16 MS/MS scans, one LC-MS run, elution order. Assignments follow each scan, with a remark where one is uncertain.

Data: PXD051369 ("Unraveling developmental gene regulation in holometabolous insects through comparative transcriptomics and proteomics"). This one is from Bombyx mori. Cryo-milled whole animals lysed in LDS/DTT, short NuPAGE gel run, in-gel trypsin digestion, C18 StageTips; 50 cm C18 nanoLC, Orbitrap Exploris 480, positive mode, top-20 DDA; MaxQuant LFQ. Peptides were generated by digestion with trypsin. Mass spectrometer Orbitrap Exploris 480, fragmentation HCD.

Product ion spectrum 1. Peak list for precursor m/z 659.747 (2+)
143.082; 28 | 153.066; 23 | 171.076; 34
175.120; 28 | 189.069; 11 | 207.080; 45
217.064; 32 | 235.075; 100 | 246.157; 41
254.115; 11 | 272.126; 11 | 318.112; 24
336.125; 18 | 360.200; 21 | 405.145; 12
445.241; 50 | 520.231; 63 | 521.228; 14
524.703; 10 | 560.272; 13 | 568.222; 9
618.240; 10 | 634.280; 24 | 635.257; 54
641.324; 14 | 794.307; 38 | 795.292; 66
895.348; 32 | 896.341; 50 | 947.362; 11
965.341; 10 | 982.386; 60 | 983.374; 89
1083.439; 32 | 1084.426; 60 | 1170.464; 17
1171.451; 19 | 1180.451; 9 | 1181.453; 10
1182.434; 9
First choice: M[+15.9949]STSTC[+57.0215]N[+0.9840]C[+57.0215]NAR
Probability: 95%
Peaks accounted for:
171.076 b2-CH4SO
175.120 y1
207.080 a2
217.064 b2-H2O
235.075 b2
246.157 y2
272.126 b3-CH4SO
318.112 b3-H2O
336.125 b3
360.200 y3
405.145 b4-H2O
520.231 y4
618.240 y5-NH3
635.257 y5
795.292 y6
896.341 y7
983.374 y8
1084.426 y9
1171.451 y10

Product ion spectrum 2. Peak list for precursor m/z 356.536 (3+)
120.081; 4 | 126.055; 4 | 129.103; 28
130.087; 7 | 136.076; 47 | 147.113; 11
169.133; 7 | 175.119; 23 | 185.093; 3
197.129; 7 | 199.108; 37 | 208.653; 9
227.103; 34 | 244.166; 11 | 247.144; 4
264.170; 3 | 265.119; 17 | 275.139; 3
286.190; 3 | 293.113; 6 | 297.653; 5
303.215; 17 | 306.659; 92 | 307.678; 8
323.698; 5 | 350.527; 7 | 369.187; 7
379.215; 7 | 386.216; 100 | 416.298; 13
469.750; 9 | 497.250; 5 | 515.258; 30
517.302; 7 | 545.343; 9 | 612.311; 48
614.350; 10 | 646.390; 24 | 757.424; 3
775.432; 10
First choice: KYETELKR with an M+1 precursor
Probability: 99%
Peaks accounted for:
136.076 immonium Y
175.119 y1
208.653 y3(2+)
264.170 a2
275.139 b2-NH3
286.190 y2-NH3
303.215 y2
323.698 y5(2+)
350.527 precursor-NH3(3+)
379.215 y6-H2O(2+)
416.298 y3
469.750 y7(2+)
545.343 y4
646.390 y5
757.424 y6-H2O
775.432 y6

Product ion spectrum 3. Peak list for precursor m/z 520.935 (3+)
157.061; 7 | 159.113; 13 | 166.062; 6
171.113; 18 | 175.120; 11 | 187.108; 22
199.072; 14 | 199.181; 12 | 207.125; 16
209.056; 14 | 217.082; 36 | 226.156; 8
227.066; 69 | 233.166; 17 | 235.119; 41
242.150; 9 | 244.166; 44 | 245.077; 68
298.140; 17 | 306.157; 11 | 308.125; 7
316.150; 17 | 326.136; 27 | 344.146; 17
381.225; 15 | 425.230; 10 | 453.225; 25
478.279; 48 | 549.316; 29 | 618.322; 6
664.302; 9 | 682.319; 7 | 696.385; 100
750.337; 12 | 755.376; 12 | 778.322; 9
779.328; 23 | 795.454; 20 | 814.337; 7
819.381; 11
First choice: LGALDATVHTTM[+15.9949]ASR with an M+1 precursor
Probability: 70%
Peaks accounted for:
171.113 b2
175.120 y1
242.150 b3
618.322 y6-CH4SO
664.302 y6-H2O
682.319 y6
755.376 y7-CH4SO
819.381 y7

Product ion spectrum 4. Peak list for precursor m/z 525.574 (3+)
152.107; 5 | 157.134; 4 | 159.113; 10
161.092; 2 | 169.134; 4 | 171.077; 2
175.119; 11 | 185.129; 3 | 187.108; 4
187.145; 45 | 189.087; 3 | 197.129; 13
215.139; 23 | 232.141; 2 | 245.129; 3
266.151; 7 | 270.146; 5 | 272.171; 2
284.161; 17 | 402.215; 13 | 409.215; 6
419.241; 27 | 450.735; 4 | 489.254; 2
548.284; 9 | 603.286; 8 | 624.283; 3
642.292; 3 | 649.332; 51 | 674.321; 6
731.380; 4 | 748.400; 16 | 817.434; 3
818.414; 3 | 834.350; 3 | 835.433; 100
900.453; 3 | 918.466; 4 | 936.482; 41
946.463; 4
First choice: [+42.0106]-LHDSFVC[+57.0215]AGGQEGR
Probability: 40%
Peaks accounted for:
175.119 y1
232.141 y2
245.129 y4(2+)
603.286 y6
624.283 b5-H2O
642.292 b5
674.321 y7
834.350 y8

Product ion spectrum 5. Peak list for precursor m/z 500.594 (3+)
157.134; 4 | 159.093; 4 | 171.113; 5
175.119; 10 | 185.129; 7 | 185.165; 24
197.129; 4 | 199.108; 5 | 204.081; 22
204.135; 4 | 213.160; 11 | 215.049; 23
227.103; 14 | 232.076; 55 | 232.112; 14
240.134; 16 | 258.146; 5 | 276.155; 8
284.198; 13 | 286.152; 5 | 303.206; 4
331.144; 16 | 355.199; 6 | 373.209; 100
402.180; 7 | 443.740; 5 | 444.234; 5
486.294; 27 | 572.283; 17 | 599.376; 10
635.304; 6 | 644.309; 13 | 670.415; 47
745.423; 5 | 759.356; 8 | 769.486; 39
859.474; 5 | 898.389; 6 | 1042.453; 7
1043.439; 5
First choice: VIGSPEH[+57.0215]YAWGVK
Probability: 25%
Close rivals: VIGSPEHYAWGVK[+57.0215], 10%
These differ only in where the modification sits.
Peaks accounted for (first sequence):
159.093 immonium W
185.165 a2
213.160 b2
303.206 y3
572.283 y9(2+)
635.304 y11-H2O(2+)
644.309 y11(2+)

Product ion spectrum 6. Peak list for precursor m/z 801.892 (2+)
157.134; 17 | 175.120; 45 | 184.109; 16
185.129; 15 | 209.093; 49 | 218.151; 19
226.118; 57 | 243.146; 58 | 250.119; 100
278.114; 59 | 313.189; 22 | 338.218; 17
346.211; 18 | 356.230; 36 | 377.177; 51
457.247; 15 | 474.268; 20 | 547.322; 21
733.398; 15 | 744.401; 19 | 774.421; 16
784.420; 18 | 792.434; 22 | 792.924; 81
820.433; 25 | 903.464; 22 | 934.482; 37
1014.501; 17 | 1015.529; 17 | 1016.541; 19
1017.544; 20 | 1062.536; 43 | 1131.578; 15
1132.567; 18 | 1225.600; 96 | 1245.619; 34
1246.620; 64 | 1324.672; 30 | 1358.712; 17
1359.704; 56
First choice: NYVYQNSWGITTR with an M+1 precursor
Probability: 99%
Peaks accounted for:
175.120 y1
250.119 a2
278.114 b2
547.322 y5
733.398 y6
820.433 y7
934.482 y8
1062.536 y9
1225.600 y10
1324.672 y11

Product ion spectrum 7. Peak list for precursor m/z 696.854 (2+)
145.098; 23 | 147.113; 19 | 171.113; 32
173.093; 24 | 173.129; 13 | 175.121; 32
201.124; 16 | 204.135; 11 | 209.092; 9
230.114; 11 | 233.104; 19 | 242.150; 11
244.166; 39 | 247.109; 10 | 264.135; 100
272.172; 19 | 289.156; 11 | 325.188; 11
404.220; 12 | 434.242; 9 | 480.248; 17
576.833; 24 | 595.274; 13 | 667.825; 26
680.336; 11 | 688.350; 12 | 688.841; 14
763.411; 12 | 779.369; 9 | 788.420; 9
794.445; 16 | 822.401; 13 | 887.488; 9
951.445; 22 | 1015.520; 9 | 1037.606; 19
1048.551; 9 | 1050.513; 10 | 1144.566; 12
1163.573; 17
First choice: GLATVENLDFE[+57.0215]K
Probability: 40%
Close rivals: GLATVENLDFEK[+57.0215], 30%
These differ only in where the modification sits.
Peaks accounted for (first sequence):
147.113 y1
171.113 b2
242.150 b3
325.188 b4-H2O
480.248 y3
595.274 y4
822.401 y6
951.445 y7
1050.513 y8

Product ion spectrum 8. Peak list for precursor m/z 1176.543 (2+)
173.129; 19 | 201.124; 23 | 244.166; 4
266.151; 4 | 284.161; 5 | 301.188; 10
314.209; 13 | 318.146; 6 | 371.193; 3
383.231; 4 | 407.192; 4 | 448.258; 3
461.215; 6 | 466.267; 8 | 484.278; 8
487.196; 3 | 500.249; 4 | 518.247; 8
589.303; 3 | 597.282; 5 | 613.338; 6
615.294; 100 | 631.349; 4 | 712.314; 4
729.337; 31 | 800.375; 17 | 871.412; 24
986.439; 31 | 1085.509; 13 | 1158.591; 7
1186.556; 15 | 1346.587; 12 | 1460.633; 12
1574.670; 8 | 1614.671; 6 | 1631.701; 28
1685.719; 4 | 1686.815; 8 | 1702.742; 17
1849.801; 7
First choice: SILSTFAGNNC[+57.0215]TVDAANPGC[+57.0215]GPK with an M+1 precursor
Probability: 99%
Peaks accounted for:
173.129 a2
201.124 b2
244.166 y2
284.161 y3-NH3
301.188 y3
314.209 b3
383.231 b4-H2O
407.192 int STFA
461.215 y4
484.278 b5-H2O
615.294 y6
631.349 b6-H2O
712.314 y7-NH3
729.337 y7
800.375 y8
871.412 y9
986.439 y10
1085.509 y11
1186.556 y12
1346.587 y13
1460.633 y14
1574.670 y15
1614.671 y16-NH3
1631.701 y16
1685.719 y17-NH3
1702.742 y17
1849.801 y18

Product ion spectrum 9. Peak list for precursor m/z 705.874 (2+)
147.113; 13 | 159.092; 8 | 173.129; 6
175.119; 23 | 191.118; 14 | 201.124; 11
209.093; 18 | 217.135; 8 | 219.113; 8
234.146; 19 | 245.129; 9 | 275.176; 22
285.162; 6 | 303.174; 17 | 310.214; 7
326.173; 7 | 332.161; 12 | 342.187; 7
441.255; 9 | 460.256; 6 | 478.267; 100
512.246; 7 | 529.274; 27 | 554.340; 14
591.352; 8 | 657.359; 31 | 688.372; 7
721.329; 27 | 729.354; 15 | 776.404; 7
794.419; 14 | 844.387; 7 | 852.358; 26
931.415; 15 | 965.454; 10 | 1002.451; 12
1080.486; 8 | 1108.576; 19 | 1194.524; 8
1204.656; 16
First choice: [+42.0106]-IFSQVHPELGNK
Probability: 35%
Peaks accounted for:
147.113 y1
275.176 a2
285.162 b2-H2O
303.174 b2
657.359 y6
776.404 y7-H2O
794.419 y7
1108.576 y10

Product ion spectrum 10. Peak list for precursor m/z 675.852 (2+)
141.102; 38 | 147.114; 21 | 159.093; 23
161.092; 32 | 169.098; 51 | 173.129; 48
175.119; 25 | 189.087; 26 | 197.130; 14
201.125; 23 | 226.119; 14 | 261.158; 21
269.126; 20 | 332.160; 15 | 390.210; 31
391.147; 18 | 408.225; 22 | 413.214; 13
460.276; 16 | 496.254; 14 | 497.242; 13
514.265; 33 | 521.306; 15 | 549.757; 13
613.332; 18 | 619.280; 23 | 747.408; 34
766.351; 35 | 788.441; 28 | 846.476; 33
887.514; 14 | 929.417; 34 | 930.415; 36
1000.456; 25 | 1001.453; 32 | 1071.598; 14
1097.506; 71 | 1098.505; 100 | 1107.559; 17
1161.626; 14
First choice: TSSDIVTWALEK with an M+1 precursor
Probability: 99%
Peaks accounted for:
147.114 y1
159.093 immonium W
161.092 a2
189.087 b2
391.147 b4
460.276 y4
747.408 y6
846.476 y7
1161.626 y10

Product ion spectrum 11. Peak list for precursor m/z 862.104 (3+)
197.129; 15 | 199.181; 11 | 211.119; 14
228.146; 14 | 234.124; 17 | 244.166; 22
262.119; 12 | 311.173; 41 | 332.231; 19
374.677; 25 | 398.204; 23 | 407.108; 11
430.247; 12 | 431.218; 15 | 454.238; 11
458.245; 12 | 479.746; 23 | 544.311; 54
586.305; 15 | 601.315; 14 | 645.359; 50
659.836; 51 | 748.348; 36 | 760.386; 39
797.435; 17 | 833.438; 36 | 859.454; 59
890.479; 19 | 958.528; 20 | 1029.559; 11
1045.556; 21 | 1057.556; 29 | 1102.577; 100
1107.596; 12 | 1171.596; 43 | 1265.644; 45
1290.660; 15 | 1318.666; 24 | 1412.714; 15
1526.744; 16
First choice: ARPEFM[+15.9949]LPVNFYGSVVDTPDGKK with an M+1 precursor
Probability: 99%
Peaks accounted for:
197.129 int PV
211.119 b2-NH3
228.146 b2
234.124 int NF-CO
262.119 int NF
311.173 int PVN
332.231 y3
374.677 b6(2+)
398.204 int PDGK
431.218 b7(2+)
454.238 b4
458.245 int PVNF
479.746 b8(2+)
544.311 y5
586.305 b10(2+)
601.315 b5
645.359 y6
659.836 b11(2+)
748.348 b6
760.386 y7
797.435 b7-CH4SO
859.454 y8
958.528 y9
1029.559 a9
1045.556 y10
1057.556 b9
1102.577 y11
1107.596 b10-CH4SO
1171.596 b10
1265.644 y12
1318.666 b11
1412.714 y13
1526.744 y14

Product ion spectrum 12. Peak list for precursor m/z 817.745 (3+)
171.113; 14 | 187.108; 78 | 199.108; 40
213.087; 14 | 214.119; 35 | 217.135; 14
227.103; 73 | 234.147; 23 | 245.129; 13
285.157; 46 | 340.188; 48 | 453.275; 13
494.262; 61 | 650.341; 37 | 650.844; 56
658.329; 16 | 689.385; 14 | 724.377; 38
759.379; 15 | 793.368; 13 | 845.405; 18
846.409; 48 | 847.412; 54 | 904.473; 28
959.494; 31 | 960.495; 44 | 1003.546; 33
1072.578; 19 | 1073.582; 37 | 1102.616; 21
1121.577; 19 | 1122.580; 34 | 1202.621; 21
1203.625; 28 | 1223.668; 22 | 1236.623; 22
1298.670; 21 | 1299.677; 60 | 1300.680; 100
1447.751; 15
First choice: LN[-17.0265]HSPFNVNIEVDSNVASDAVVK
Probability: 20%
Close rivals: LNHSPFN[-17.0265]VNIEVDSNVASDAVVK, 10%
These differ only in where the modification sits.
Peaks accounted for (first sequence):
658.329 y13-NH3(2+)
689.385 y7
793.368 b7
960.495 y18(2+)
1203.625 y12

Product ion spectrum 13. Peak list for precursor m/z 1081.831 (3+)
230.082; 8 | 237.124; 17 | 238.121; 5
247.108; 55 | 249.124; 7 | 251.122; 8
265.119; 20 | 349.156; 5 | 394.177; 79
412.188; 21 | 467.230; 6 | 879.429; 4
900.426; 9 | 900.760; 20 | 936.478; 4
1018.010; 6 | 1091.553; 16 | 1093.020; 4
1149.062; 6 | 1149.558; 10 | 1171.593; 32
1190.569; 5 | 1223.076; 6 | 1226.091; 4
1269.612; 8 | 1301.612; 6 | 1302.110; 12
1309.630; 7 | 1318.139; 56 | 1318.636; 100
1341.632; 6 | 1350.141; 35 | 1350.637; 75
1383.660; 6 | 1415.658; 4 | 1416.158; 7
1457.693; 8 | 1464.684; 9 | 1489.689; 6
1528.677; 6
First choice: YTFMPSAM[+15.9949]DFYQTSLRDPAFYQLYNR with an M+2 precursor
Probability: 90%
Peaks accounted for:
237.124 a2
247.108 b2-H2O
249.124 int TF
265.119 b2
394.177 b3-H2O
412.188 b3
936.478 y15(2+)
1018.010 y16(2+)
1091.553 y17(2+)
1149.062 y18(2+)
1149.558 y18(2+) 13C
1171.593 y9
1269.612 y10-NH3
1301.612 y21(2+)
1302.110 y21(2+) 13C
1318.139 y22-CH4SO(2+)
1318.636 y22-CH4SO(2+) 13C
1341.632 y22-NH3(2+)
1350.141 y22(2+)
1350.637 y22(2+) 13C
1383.660 y23-CH4SO(2+)
1415.658 y23(2+)
1416.158 y23(2+) 13C

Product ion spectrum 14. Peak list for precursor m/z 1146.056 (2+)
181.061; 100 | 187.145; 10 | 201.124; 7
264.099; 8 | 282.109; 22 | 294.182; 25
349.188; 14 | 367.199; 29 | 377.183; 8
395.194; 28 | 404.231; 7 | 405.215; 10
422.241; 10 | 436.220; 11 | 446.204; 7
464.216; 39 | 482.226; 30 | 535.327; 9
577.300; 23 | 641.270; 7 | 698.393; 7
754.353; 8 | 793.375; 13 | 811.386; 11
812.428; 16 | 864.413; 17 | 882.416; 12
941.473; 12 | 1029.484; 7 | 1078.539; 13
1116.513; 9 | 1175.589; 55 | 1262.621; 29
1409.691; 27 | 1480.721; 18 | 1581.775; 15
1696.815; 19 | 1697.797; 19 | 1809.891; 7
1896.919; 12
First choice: unidentified

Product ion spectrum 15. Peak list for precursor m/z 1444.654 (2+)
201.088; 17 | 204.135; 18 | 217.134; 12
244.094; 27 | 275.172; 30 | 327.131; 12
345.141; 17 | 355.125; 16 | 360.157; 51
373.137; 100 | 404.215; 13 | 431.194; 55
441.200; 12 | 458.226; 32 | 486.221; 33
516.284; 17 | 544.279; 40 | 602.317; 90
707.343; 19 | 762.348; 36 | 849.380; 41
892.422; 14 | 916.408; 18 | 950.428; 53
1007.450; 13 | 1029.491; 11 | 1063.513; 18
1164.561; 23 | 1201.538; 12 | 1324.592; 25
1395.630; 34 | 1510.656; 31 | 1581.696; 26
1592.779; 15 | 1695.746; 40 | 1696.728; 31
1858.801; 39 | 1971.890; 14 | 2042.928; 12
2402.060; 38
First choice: N[+0.9840]GAEIPFDALYNADAC[+57.0215]TLTSC[+57.0215]PTEAGK with an M+1 precursor
Probability: 90%
Peaks accounted for:
201.088 int AE
204.135 y2
244.094 b3
275.172 y3
345.141 a4
355.125 b4-H2O
360.157 int PFD
373.137 b4
404.215 y4
431.194 int PFDA
458.226 a5
486.221 b5
544.279 int PFDAL
602.317 y6
707.343 int PFDALY
762.348 y7
849.380 y8
916.408 b9
950.428 y9
1029.491 b10
1063.513 y10
1164.561 y11
1201.538 y22(2+)
1324.592 y12
1395.630 y13
1510.656 y14
1581.696 y15
1695.746 y16
1858.801 y17
1971.890 y18
2042.928 y19
2402.060 y22

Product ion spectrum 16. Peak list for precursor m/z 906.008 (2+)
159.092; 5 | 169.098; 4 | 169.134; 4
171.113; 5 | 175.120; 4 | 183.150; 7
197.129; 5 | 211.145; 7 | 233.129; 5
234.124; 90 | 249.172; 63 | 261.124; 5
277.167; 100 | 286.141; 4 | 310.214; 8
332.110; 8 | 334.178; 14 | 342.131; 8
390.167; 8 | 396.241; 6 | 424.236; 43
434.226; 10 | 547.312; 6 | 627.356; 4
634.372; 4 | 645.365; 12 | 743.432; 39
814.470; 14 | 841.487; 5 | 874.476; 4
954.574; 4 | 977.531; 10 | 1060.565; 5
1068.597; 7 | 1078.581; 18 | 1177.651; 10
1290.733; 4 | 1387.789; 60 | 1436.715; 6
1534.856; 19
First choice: [+26.0157]-IHFPLVTYAPVISAEK
Probability: 85%
Peaks accounted for:
169.098 int AP
169.134 int PV-CO
183.150 int PL-CO
197.129 int PV
211.145 int PL
249.172 a2
277.167 b2
310.214 int PLV
396.241 a3
424.236 b3
434.226 y4
547.312 y5
634.372 b5
645.365 int PLVTYA
743.432 y7
814.470 y8
977.531 y9
1060.565 y10-H2O
1068.597 b9
1078.581 y10
1177.651 y11
1290.733 y12
1387.789 y13
1534.856 y14